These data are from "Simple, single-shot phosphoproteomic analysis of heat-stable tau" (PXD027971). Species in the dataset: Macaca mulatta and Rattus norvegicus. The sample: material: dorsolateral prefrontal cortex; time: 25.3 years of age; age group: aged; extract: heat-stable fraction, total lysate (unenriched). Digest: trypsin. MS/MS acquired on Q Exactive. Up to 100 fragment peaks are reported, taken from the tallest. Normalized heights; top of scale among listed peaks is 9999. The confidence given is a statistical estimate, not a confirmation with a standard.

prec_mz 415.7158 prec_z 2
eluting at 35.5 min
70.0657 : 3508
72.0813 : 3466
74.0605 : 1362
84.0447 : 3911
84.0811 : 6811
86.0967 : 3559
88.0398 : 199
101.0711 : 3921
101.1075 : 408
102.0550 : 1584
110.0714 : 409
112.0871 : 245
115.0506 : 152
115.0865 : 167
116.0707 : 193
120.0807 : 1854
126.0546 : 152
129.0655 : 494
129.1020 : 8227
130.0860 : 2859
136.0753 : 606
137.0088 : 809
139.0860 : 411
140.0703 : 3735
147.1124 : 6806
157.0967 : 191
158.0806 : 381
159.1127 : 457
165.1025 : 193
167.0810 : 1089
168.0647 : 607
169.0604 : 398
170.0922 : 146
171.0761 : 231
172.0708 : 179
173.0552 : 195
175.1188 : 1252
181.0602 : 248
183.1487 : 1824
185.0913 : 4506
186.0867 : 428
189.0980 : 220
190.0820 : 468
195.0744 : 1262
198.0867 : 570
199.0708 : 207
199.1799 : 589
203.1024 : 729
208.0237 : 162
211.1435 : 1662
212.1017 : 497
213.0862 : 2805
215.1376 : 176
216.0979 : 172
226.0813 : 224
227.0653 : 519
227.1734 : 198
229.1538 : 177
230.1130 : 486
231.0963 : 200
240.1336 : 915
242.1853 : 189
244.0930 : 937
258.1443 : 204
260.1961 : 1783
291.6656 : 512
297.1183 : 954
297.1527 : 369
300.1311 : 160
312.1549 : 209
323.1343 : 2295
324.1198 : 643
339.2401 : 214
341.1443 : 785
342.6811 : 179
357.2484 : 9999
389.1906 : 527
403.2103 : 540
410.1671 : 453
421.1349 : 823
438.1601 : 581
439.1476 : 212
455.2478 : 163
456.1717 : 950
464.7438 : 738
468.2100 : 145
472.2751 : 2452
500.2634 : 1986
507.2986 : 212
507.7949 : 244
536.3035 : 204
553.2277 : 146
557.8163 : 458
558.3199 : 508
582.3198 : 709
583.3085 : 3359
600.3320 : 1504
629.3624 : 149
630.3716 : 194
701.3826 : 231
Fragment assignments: y1 +K at 147.1124 | y2 +L at 260.1961 | y3 +P at 357.2484 | y4 +D at 472.2751 | y5 +Q at 600.3320 | y6 +T at 701.3826 | b2 +ET at 231.0963 | y1-H2O at 129.1020 | y1-NH3 at 130.0860 | y2-H2O at 242.1853 | y3-H2O at 339.2401 | y4-NH3 at 455.2478 | y5-H2O at 582.3198 | y5-NH3 at 583.3085 | y5-H2O 2+ at 291.6656 | y6-NH3 2+ at 342.6811 | b2-H2O at 213.0862 | b3-H2O at 341.1443 | b4-H2O at 456.1717 | b5-H2O at 553.2277 | a1 at 102.0550 | a2 at 203.1024 | imm(P) at 70.0657 | imm(T) at 74.0605 | imm(E-H2O) at 84.0447 | imm(K-NH3) at 84.0811 | imm(L/I) at 86.0967 | imm(D) at 88.0398 | imm(Q) at 101.0711 | imm(K) at 101.1075
Possible sequences:
1) ETQDPLK (0.99)
Modifications: none; Formula: C35H59N9O14; Calculated mass: 829.4181 Da; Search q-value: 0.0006